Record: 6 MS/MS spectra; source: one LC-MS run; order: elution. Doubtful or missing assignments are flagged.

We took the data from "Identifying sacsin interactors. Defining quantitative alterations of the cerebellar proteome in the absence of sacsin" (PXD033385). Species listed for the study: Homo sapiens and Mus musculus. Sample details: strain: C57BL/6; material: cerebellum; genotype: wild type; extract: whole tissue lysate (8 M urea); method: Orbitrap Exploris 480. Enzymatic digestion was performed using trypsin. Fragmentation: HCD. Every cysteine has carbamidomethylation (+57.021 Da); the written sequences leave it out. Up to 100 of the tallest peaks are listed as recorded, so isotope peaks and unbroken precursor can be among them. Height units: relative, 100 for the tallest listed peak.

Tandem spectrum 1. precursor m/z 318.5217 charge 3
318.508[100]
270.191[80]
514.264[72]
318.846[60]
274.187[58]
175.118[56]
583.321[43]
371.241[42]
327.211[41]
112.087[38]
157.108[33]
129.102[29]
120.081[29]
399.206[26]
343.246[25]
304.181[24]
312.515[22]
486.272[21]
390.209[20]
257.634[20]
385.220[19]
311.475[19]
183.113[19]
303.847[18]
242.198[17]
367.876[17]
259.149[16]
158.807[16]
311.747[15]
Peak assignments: 175.118 -> y1 +R, 274.187 -> y2 +V, 486.272 -> y4 +T[Dehydrated]E, 583.321 -> y5 +P, 270.191 -> b2 +RL, 371.241 -> b3 +T, 157.108 -> y1-H2O, 385.220 -> y3-H2O, 242.198 -> a2, 343.246 -> a3, 312.515 -> precursor-H2O+++, 112.087 -> immonium R-NH3
Peptide: RLTPT[Dehydrated]EVR (uncertain, 60%) or RLTPTE[Dehydrated]VR (outside chance, 30%)
Measured neutral mass: 952.543 Da

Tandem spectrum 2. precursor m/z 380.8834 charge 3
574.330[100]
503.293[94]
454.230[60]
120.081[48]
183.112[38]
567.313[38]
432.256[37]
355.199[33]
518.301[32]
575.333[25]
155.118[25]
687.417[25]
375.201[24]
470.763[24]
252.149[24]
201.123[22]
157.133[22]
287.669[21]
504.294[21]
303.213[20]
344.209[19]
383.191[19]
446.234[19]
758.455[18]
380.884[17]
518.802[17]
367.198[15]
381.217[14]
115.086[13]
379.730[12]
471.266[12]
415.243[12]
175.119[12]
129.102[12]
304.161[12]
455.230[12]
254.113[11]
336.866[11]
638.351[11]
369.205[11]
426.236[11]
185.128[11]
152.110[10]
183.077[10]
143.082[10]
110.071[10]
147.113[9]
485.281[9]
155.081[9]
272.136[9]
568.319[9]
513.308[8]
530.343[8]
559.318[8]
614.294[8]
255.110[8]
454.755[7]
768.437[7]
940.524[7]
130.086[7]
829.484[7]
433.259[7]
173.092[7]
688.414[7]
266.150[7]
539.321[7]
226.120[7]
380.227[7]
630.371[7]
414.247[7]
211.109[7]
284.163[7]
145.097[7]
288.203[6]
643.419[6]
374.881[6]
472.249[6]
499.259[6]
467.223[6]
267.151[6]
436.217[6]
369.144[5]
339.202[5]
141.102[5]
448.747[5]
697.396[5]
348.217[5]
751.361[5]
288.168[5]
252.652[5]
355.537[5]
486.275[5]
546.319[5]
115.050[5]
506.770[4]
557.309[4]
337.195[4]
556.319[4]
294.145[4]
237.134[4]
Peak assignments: 147.113 -> y1 +K, 303.213 -> y2 +R, 152.110 -> y2++, 432.256 -> y3 +E, 503.293 -> y4 +A, 252.149 -> y4++, 574.330 -> y5 +A, 287.669 -> y5++, 687.417 -> y6 +L, 344.209 -> y6++, 758.455 -> y7 +A, 829.484 -> y8 +A, 415.243 -> y8++, 513.308 -> y10++ +IT[Dehydrated], 383.191 -> b4, 454.230 -> b5 +A, 567.313 -> b6 +L, 638.351 -> b7 +A, 129.102 -> y1-H2O, 130.086 -> y1-NH3, 414.247 -> y3-H2O, 485.281 -> y4-H2O, 486.275 -> y4-NH3, 556.319 -> y5-H2O, 557.309 -> y5-NH3, 211.109 -> b2-H2O, 294.145 -> b3-H2O, 436.217 -> b5-H2O, 201.123 -> a2, 284.163 -> a3, 355.199 -> a4, 426.236 -> a5, 539.321 -> a6, 374.881 -> precursor-H2O+++, 375.201 -> precursor-NH3+++, 380.884 -> precursor+++, 115.086 -> internal AA-CO, 143.082 -> internal AA, 155.081 -> internal T[Dehydrated]A, 157.133 -> internal AL-CO, 185.128 -> internal AL, 226.120 -> internal T[Dehydrated]AA, 339.202 -> internal IT[Dehydrated]AA, 252.652 -> y4++ isotope, 288.168 -> y5++ isotope, 381.217 -> precursor+++ isotope, 433.259 -> y3 isotope, 455.230 -> b5 isotope, 504.294 -> y4 isotope, 568.319 -> b6 isotope, 575.333 -> y5 isotope, 688.414 -> y6 isotope
Peptide: DIT[Dehydrated]AALAAERK (favoured, 65%) or D[Dehydrated]ITAALAAERK (outside chance, 20%) or anything else (outside chance, 15%)
Measured neutral mass: 1139.628 Da

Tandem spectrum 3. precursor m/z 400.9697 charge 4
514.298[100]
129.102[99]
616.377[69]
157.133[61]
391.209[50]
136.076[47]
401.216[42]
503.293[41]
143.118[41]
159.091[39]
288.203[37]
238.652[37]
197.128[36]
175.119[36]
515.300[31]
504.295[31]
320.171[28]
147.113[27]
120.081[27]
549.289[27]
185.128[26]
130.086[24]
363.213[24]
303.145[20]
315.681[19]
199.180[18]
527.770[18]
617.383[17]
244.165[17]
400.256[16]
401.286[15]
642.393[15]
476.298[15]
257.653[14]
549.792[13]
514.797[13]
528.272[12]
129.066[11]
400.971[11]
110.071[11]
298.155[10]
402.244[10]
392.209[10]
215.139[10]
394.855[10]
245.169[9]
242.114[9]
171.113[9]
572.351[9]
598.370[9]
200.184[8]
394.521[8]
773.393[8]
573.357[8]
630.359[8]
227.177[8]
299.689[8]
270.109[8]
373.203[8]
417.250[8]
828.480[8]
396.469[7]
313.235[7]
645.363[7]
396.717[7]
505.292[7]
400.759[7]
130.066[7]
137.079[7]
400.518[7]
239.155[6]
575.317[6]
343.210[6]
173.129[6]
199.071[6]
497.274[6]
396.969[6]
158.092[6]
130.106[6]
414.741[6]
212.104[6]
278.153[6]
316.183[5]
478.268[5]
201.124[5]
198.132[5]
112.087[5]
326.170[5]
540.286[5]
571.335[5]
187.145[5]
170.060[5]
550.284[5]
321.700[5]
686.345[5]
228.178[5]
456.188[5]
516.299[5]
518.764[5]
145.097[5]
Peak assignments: 175.119 -> y1 +R, 288.203 -> y2 +I, 417.250 -> y3 +E, 514.298 -> y4 +P, 257.653 -> y4++, 642.393 -> y5 +K, 321.700 -> y5++, 828.480 -> y6 +W, 414.741 -> y6++, 549.289 -> y9++ +ASE[Dehydrated], 320.171 -> b2 +YR, 391.209 -> b3 +A, 773.393 -> b7, 158.092 -> y1-NH3, 497.274 -> y4-NH3, 540.286 -> y9-H2O++, 303.145 -> b2-NH3, 363.213 -> a3, 396.469 -> precursor-H2O++++, 396.717 -> precursor-NH3++++, 400.971 -> precursor++++, 270.109 -> internal ASE[Dehydrated], 456.188 -> internal ASE[Dehydrated]W, 112.087 -> immonium R-NH3, 136.076 -> immonium Y, 159.091 -> immonium W, 137.079 -> immonium Y isotope, 392.209 -> b3 isotope, 396.969 -> precursor-NH3++++ isotope, 515.300 -> y4 isotope, 516.299 -> y4 2nd isotope, 549.792 -> y9++ isotope
Peptide: YRALASE[Dehydrated]WKPEIR (uncertain, 55%) or YRALAS[Dehydrated]EWKPEIR (outside chance, 35%)
Measured neutral mass: 1599.850 Da

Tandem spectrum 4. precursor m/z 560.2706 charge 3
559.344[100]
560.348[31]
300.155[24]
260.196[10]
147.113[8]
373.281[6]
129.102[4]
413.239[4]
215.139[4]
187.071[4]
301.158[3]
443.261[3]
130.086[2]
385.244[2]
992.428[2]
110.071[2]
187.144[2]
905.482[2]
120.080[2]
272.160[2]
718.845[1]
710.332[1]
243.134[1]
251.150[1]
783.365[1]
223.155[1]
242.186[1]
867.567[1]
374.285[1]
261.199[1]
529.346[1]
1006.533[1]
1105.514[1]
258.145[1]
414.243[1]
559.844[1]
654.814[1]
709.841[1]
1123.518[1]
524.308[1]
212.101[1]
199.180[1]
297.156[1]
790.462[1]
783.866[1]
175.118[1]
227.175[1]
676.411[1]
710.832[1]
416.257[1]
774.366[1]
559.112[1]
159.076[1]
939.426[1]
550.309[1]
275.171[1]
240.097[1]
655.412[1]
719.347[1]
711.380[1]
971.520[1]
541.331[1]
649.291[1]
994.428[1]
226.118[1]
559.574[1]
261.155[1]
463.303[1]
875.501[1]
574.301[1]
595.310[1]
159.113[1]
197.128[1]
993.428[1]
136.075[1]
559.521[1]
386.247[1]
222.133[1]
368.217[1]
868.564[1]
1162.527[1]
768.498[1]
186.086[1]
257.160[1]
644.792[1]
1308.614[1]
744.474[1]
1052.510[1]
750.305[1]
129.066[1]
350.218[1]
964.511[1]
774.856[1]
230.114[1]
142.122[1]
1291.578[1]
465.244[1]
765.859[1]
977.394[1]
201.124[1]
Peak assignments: 147.113 -> y1 +K, 275.171 -> y2 +Q, 443.261 -> y4 +PA, 222.133 -> y4++, 574.301 -> y5 +M, 939.426 -> y8 +DD[Cation:Na]L, 1052.510 -> y9 +I, 1308.614 -> y12 +GQA, 654.814 -> y12++, 718.845 -> y13++ +Q, 783.365 -> y14++ +E, 243.134 -> b2 +LE, 992.428 -> b9, 1105.514 -> b10 +L, 129.102 -> y1-H2O, 130.086 -> y1-NH3, 257.160 -> y2-H2O, 258.145 -> y2-NH3, 709.841 -> y13-H2O++, 710.332 -> y13-NH3++, 774.366 -> y14-H2O++, 774.856 -> y14-NH3++, 215.139 -> a2, 297.156 -> internal PAQ, 300.155 -> internal AID, 301.158 -> internal AID isotope, 710.832 -> y13-NH3++ isotope, 719.347 -> y13++ isotope, 783.866 -> y14++ isotope, 993.428 -> b9 isotope, 994.428 -> b9 2nd isotope
Peptide: LEQGQAIDDLMPAQK + a sodium ion in place of a proton (+21.982 Da) (site open) (probable, 90%)
Measured neutral mass: 1677.790 Da

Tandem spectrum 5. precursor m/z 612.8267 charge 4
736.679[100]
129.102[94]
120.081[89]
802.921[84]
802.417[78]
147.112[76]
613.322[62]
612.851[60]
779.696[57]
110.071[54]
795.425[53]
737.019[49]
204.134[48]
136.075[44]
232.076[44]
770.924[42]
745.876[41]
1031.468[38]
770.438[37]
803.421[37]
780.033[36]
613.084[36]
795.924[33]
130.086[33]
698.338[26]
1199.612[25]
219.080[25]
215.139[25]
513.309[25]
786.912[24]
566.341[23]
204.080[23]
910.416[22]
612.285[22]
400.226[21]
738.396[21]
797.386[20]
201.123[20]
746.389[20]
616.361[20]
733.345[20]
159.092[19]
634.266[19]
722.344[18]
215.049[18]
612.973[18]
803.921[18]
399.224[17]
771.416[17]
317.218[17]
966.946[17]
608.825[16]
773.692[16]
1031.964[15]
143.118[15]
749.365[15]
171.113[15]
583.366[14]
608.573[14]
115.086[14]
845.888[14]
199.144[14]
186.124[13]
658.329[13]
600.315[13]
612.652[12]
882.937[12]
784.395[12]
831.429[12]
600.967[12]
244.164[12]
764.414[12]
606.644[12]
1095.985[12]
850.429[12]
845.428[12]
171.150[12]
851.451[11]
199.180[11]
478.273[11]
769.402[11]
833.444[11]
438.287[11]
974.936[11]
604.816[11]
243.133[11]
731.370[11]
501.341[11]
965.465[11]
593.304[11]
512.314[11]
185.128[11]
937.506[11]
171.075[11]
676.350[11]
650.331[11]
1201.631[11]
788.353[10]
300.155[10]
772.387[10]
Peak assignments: 147.112 -> y1 +K, 204.134 -> y2 +G, 317.218 -> y3 +L, 501.341 -> y5 +AL, 616.361 -> y6 +D, 1199.612 -> y11, 600.315 -> y11++, 764.414 -> y14++ +SLK, 438.287 -> b4, 566.341 -> b5 +Q, 784.395 -> b6 +W[Dioxidation], 738.396 -> b12++, 129.102 -> y1-H2O, 130.086 -> y1-NH3, 186.124 -> y2-H2O, 965.465 -> b16-H2O++, 608.573 -> precursor-NH3++++, 300.155 -> internal DAL, 399.224 -> internal VDAL, 110.071 -> immonium H, 159.092 -> immonium W, 608.825 -> precursor-NH3++++ isotope
Peptide: RPIAQW[Dioxidation]HSLKPEEEVDALLGK (probable, 85%) or anything else (outside chance, 15%)
Formula: C109H174N30O34; Error: -1.3 ppm; Share of listed intensity explained: 23%; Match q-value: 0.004; Measured neutral mass: 2447.278 Da

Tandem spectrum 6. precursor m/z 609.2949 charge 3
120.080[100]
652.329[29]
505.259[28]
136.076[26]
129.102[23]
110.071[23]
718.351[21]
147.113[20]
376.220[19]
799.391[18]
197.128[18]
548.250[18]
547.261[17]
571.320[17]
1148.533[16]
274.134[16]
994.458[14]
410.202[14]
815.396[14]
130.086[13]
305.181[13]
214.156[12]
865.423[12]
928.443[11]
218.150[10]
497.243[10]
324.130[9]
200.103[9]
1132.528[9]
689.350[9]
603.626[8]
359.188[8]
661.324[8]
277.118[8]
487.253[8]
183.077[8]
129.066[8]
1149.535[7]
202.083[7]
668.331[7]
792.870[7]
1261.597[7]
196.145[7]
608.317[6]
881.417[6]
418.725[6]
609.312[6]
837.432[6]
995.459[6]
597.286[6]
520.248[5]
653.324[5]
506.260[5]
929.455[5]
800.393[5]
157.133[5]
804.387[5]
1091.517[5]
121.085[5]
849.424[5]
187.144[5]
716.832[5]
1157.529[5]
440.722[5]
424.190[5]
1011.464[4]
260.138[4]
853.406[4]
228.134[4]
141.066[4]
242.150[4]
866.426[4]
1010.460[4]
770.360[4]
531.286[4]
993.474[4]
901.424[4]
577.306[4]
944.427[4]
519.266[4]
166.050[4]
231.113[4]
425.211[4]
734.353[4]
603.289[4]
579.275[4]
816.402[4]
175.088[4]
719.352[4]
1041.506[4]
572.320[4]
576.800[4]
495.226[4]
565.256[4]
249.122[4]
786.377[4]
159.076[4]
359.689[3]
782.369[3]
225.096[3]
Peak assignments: none
Peptide: unidentified
Measured neutral mass: 1824.863 Da